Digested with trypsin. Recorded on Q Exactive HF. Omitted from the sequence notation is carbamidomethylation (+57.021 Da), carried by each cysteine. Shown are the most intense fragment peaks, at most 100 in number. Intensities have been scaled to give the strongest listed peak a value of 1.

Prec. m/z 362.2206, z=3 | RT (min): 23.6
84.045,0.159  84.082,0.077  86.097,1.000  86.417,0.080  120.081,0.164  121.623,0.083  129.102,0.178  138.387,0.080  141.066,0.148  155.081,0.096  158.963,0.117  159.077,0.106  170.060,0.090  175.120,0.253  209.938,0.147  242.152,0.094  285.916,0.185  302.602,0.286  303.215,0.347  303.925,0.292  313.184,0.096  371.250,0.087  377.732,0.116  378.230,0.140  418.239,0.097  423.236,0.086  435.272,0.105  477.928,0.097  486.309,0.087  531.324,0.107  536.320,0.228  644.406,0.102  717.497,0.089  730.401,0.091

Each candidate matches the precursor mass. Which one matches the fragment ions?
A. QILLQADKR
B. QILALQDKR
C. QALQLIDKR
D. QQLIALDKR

Option C, QALQLIDKR. Matched b and y ions by option: 4 for A, 4 for B, 6 for C and 4 for D.

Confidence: very strong, 99%
Explained peaks: 84.045: Imm-Q-NH3, 84.082: Imm-K-NH3, 86.097: Imm-L/I, 175.120: y1+, 303.215: y2+, 313.184: b3+, 377.732: y6-H2O++, 378.230: y6-NH3++, 418.239: y3+, 423.236: b4-H2O+, 531.324: y4+, 536.320: b5-H2O+, 644.406: y5+